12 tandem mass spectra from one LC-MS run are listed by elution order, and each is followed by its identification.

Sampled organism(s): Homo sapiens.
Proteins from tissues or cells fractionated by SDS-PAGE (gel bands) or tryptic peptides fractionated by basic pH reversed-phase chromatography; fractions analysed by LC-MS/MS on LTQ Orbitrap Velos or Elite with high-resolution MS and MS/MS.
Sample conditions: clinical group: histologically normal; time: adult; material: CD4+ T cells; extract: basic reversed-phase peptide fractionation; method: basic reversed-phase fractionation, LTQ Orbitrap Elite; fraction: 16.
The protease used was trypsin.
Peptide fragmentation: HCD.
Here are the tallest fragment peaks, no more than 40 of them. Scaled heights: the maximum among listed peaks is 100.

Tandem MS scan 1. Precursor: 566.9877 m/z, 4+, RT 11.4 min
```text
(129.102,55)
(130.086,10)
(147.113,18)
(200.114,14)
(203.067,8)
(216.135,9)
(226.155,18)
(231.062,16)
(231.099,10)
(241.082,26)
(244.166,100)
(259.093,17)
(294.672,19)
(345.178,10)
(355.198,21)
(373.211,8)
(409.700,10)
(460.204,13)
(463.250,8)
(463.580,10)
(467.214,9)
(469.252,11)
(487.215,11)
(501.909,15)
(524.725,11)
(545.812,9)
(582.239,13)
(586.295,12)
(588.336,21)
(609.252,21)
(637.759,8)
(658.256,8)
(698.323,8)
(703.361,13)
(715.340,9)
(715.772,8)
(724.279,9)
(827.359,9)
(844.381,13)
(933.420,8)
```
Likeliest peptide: (+43.01)-RKEEEEEEDDDDDSKEPK (prob. 99%)
Organism: Homo sapiens
Marked peaks: 147.113 = y1 | 244.166 = y2 | 373.211 = y3 | 588.336 = y5 | 294.672 = y5++ | 703.361 = y6 | 409.700 = y7++ | 933.420 = y8 | 467.214 = y8++ | 524.725 = y9++ | 582.239 = y10++ | 200.114 = b1 | 586.295 = b4 | 715.340 = b5 | 844.381 = b6 | 487.215 = b7++ | 609.252 = b9++ | 724.279 = b11++ | 129.102 = y1-H2O | 130.086 = y1-NH3 | 226.155 = y2-H2O | 355.198 = y3-H2O | 637.759 = y11-H2O++ | 827.359 = b6-NH3 | 658.256 = b10-NH3++ | 715.772 = b11-NH3++ | 203.067 = DS internal | 216.135 = SK internal | 231.062 = DD internal | 231.099 = EE-CO internal | 241.082 = EE-H2O internal | 259.093 = EE internal | 345.178 = SKE internal | 460.204 = DSKE internal

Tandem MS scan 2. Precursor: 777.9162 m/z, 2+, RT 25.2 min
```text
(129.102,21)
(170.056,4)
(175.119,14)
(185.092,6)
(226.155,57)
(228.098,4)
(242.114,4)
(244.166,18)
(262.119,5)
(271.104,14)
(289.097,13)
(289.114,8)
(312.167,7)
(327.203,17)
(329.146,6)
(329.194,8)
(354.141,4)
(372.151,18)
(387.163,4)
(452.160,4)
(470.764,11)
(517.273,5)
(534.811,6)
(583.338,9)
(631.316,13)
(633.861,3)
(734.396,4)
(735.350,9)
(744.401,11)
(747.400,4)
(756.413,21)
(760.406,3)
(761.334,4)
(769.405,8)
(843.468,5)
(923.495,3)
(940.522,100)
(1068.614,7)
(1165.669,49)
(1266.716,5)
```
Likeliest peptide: (+43.01)-SGTTPKPVINSTPGR (prob. 99%)
Organism: Homo sapiens
Marked peaks: 175.119 = y1 | 329.194 = y3 | 517.273 = y5 | 631.316 = y6 | 744.401 = y7 | 843.468 = y8 | 940.522 = y9 | 470.764 = y9++ | 1068.614 = y10 | 534.811 = y10++ | 1165.669 = y11 | 583.338 = y11++ | 1266.716 = y12 | 633.861 = y12++ | 289.114 = b3 | 312.167 = y3-NH3 | 923.495 = y9-NH3 | 170.056 = b2-H2O | 271.104 = b3-H2O | 372.151 = b4-H2O | 769.405 = prec-NH3++ | 226.155 = PK internal | 327.203 = TPK internal

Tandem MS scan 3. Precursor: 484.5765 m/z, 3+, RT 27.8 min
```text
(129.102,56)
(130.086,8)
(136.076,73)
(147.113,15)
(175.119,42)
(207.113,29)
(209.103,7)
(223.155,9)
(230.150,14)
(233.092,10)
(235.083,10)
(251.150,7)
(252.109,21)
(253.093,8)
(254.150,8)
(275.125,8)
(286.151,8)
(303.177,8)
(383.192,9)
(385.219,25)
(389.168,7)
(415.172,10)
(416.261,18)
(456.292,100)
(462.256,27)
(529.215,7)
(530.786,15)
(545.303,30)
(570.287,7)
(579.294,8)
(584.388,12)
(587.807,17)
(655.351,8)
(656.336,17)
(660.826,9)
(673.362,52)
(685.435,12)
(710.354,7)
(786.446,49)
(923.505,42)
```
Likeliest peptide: (+43.01)-AYNHHIQELQR (prob. 99%)
Organism: Homo sapiens
Marked peaks: 175.119 = y1 | 303.177 = y2 | 416.261 = y3 | 545.303 = y4 | 673.362 = y5 | 786.446 = y6 | 923.505 = y7 | 462.256 = y7++ | 530.786 = y8++ | 587.807 = y9++ | 529.215 = b4 | 286.151 = y2-NH3 | 655.351 = y5-H2O | 656.336 = y5-NH3 | 579.294 = y9-NH3++ | 660.826 = y10-NH3++ | 223.155 = HI-CO internal | 251.150 = HI internal | 252.109 = NH internal | 275.125 = HH internal | 389.168 = NHH internal | 415.172 = YNH internal | 136.076 = immonium Y

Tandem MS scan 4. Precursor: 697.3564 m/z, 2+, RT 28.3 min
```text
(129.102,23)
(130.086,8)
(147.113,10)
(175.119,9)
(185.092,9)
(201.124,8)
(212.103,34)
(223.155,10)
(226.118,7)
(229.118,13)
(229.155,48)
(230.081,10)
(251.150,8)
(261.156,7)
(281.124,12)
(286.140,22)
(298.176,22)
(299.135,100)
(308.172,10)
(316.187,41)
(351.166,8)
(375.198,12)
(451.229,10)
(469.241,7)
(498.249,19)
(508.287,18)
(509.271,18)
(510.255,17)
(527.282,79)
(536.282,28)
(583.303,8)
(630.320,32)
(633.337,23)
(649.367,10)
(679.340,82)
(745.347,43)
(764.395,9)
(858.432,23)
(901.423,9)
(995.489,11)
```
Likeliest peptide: VEGLHIN(+0.98)GPTGGNK (prob. 99%)
Organism: Homo sapiens
Marked peaks: 147.113 = y1 | 261.156 = y2 | 375.198 = y4 | 630.320 = y7 | 745.347 = y8 | 858.432 = y9 | 995.489 = y10 | 498.249 = y10++ | 583.303 = y12++ | 229.118 = b2 | 286.140 = b3 | 536.282 = b5 | 649.367 = b6 | 764.395 = b7 | 129.102 = y1-H2O | 130.086 = y1-NH3 | 451.229 = b9-NH3++ | 201.124 = a2 | 508.287 = a5 | 308.172 = GLH internal

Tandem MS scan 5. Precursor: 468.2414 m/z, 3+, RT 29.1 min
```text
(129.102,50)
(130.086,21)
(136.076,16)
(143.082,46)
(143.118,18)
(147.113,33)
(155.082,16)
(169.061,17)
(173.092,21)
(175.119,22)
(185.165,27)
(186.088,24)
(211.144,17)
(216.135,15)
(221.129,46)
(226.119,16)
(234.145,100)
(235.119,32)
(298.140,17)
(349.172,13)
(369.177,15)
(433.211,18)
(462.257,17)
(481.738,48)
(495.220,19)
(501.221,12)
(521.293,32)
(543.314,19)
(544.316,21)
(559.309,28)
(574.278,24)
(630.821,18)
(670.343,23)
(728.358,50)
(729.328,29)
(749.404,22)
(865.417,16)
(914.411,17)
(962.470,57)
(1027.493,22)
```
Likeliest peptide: (+43.01)-VLGQPHHELDSK (prob. 99%)
Organism: Homo sapiens
Marked peaks: 147.113 = y1 | 234.145 = y2 | 349.172 = y3 | 462.257 = y4 | 728.358 = y6 | 865.417 = y7 | 433.211 = y7++ | 962.470 = y8 | 481.738 = y8++ | 574.278 = y10++ | 630.821 = y11++ | 143.082 = b1 | 129.102 = y1-H2O | 130.086 = y1-NH3 | 216.135 = y2-H2O | 186.088 = GQ internal | 226.119 = QP internal | 235.119 = PH internal | 495.220 = HELD internal | 501.221 = PHHE internal | 729.328 = PHHELD internal

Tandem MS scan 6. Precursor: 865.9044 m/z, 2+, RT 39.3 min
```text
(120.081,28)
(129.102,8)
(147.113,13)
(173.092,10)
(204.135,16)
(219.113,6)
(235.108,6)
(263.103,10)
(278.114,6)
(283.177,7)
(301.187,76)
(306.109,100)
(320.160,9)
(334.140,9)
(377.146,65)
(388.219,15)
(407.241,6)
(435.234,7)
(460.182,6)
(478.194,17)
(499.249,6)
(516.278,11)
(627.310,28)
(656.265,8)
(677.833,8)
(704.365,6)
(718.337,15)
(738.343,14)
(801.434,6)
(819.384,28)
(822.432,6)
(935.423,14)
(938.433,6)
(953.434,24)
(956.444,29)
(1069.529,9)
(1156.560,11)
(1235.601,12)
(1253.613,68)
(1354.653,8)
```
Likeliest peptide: (+43.01)-DFATPSLHTSDQSPGK (prob. 99%)
Organism: Homo sapiens
Marked peaks: 147.113 = y1 | 204.135 = y2 | 301.187 = y3 | 388.219 = y4 | 516.278 = y5 | 718.337 = y7 | 819.384 = y8 | 956.444 = y9 | 1069.529 = y10 | 1156.560 = y11 | 1253.613 = y12 | 627.310 = y12++ | 1354.653 = y13 | 677.833 = y13++ | 306.109 = b2 | 377.146 = b3 | 478.194 = b4 | 129.102 = y1-H2O | 283.177 = y3-H2O | 499.249 = y5-NH3 | 938.433 = y9-H2O | 1235.601 = y12-H2O | 460.182 = b4-H2O | 278.114 = a2 | 173.092 = AT internal | 219.113 = FA internal | 320.160 = FAT internal | 435.234 = PSLH internal | 120.081 = immonium F

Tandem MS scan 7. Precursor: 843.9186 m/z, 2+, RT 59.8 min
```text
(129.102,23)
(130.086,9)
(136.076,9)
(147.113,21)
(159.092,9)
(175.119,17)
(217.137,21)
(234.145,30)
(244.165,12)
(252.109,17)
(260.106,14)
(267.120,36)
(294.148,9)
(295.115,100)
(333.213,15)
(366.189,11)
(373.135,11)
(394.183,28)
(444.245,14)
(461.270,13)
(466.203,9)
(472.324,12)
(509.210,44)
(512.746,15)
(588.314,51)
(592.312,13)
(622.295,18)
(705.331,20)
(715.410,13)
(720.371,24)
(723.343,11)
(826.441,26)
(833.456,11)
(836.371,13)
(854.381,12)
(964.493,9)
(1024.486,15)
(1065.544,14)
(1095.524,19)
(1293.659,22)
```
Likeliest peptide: (+43.01)-GGHVDLTMLGAMQVSK (prob. 99%)
Organism: Homo sapiens
Marked peaks: 147.113 = y1 | 234.145 = y2 | 333.213 = y3 | 461.270 = y4 | 592.312 = y5 | 720.371 = y7 | 833.456 = y8 | 964.493 = y9 | 1065.544 = y10 | 1293.659 = y12 | 295.115 = b3 | 394.183 = b4 | 509.210 = b5 | 622.295 = b6 | 723.343 = b7 | 854.381 = b8 | 1024.486 = b10 | 512.746 = b10++ | 1095.524 = b11 | 129.102 = y1-H2O | 130.086 = y1-NH3 | 444.245 = y4-NH3 | 705.331 = b7-H2O | 836.371 = b8-H2O | 267.120 = a3 | 366.189 = a4 | 260.106 = MQ internal

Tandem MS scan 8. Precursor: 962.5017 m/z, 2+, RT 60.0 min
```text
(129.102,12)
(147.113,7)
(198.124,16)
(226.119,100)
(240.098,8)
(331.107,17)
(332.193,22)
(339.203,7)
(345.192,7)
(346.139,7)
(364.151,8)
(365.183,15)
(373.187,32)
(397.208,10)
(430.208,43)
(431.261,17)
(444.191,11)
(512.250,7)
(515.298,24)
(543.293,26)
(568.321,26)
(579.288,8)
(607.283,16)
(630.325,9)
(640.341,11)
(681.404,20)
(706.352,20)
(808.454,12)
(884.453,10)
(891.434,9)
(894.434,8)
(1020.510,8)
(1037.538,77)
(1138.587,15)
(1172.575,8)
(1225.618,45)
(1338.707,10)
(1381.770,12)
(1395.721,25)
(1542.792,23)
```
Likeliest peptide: (+43.01)-LPQFGISTPGSDLHVNAK (prob. 99%)
Organism: Homo sapiens
Marked peaks: 147.113 = y1 | 332.193 = y3 | 431.261 = y4 | 568.321 = y5 | 681.404 = y6 | 1037.538 = y10 | 1138.587 = y11 | 1225.618 = y12 | 1338.707 = y13 | 1395.721 = y14 | 1542.792 = y15 | 884.453 = y17++ | 1020.510 = y10-NH3 | 365.183 = b3-NH3 | 512.250 = b4-NH3 | 129.102 = a1 | 198.124 = PQ-CO internal | 226.119 = PQ internal | 373.187 = PQF internal | 430.208 = PQFG internal | 543.293 = PQFGI internal | 607.283 = PGSDLH internal | 630.325 = PQFGIS internal

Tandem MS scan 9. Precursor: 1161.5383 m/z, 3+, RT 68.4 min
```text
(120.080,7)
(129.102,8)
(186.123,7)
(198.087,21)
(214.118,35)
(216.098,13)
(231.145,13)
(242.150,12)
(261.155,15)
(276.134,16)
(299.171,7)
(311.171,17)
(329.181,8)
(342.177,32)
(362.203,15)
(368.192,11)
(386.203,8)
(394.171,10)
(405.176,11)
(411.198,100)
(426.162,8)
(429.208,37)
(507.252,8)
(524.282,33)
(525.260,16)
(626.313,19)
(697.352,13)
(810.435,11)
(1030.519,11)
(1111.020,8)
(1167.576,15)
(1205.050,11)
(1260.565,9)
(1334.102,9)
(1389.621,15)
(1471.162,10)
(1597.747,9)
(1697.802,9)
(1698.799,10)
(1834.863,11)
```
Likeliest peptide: (+43.01)-GLQSIFQEQGMAESVHTWQDHGYLATYTNK (prob. 99%)
Organism: Homo sapiens
Marked peaks: 261.155 = y2 | 362.203 = y3 | 525.260 = y4 | 626.313 = y5 | 697.352 = y6 | 810.435 = y7 | 1030.519 = y9 | 1167.576 = y10 | 1697.802 = y14 | 1834.863 = y15 | 1111.020 = y19++ | 1205.050 = y21++ | 1471.162 = y25++ | 214.118 = b2 | 342.177 = b3 | 429.208 = b4 | 129.102 = y1-H2O | 507.252 = y4-H2O | 1260.565 = y22-NH3++ | 411.198 = b4-H2O | 524.282 = b5-H2O | 186.123 = a2 | 198.087 = QS-H2O internal | 216.098 = QS internal | 242.150 = LQ internal | 276.134 = FQ internal | 311.171 = LQS-H2O internal | 329.181 = LQS internal | 405.176 = FQE internal | 120.080 = immonium F | 1698.799 = y14 13C

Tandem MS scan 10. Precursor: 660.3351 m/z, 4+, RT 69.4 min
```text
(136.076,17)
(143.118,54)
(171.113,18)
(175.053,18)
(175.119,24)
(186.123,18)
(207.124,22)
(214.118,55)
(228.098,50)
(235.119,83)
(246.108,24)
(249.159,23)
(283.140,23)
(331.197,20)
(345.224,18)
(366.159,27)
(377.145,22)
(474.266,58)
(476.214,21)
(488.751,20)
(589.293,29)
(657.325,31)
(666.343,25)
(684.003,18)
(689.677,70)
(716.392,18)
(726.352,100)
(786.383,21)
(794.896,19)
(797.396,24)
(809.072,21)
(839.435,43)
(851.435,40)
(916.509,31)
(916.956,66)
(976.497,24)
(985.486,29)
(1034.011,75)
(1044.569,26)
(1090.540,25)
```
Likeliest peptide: (+43.01)-AVSTGLPHMIQELQNHIHDEGLR (prob. 99%)
Organism: Homo sapiens
Marked peaks: 175.119 = y1 | 345.224 = y3 | 474.266 = y4 | 589.293 = y5 | 726.352 = y6 | 839.435 = y7 | 976.497 = y8 | 488.751 = y8++ | 1090.540 = y9 | 666.343 = y11++ | 794.896 = y13++ | 851.435 = y14++ | 916.956 = y15++ | 985.486 = y16++ | 657.325 = y16+++ | 1034.011 = y17++ | 689.677 = y17+++ | 809.072 = y21+++ | 214.118 = b2 | 786.383 = y13-NH3++ | 283.140 = b3-H2O | 186.123 = a2 | 143.118 = GL-CO internal | 171.113 = GL internal | 207.124 = PH-CO internal | 228.098 = STG-H2O internal | 235.119 = PH internal | 246.108 = STG internal | 366.159 = PHM internal

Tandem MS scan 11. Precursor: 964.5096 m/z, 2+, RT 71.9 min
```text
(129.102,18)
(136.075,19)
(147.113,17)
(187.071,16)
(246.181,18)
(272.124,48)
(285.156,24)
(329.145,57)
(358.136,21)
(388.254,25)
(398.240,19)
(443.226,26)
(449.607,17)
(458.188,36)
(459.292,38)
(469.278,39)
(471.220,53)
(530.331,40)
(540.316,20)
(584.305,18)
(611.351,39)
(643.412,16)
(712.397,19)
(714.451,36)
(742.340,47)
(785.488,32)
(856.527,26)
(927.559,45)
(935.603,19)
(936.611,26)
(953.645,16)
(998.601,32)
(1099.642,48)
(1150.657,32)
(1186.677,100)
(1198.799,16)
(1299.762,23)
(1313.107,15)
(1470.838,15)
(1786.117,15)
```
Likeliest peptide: (+43.01)-DIGEGNLSTAAAAALAAAAVK (prob. 99%)
Organism: Homo sapiens
Marked peaks: 147.113 = y1 | 246.181 = y2 | 388.254 = y4 | 459.292 = y5 | 530.331 = y6 | 643.412 = y7 | 714.451 = y8 | 785.488 = y9 | 856.527 = y10 | 927.559 = y11 | 998.601 = y12 | 1099.642 = y13 | 1186.677 = y14 | 1299.762 = y15 | 1470.838 = y17 | 272.124 = b2 | 329.145 = b3 | 458.188 = b4 | 742.340 = b7 | 129.102 = y1-H2O | 187.071 = GE internal | 285.156 = GNL internal | 358.136 = GEGN internal

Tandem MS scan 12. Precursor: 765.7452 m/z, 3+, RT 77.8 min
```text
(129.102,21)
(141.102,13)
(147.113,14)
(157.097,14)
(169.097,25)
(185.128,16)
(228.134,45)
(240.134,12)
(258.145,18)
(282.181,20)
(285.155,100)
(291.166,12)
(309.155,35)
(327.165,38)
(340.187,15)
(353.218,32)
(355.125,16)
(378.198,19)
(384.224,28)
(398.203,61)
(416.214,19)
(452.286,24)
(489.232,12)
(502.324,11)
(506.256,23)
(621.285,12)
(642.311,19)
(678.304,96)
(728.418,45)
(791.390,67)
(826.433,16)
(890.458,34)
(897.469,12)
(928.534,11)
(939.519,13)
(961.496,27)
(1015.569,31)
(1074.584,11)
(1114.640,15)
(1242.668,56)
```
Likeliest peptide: (+43.01)-ALGVEQDLALPAIAVIGDQSSGK (prob. 99%)
Marked peaks: 147.113 = y1 | 291.166 = y3 | 378.198 = y4 | 506.256 = y5 | 621.285 = y6 | 678.304 = y7 | 791.390 = y8 | 890.458 = y9 | 961.496 = y10 | 1074.584 = y11 | 1242.668 = y13 | 228.134 = b2 | 285.155 = b3 | 384.224 = b4 | 129.102 = y1-H2O | 489.232 = y5-NH3 | 141.102 = PA-CO internal | 157.097 = GV internal | 169.097 = PA internal | 185.128 = LA internal | 282.181 = ALP internal | 353.218 = ALPA internal | 452.286 = PAIAV internal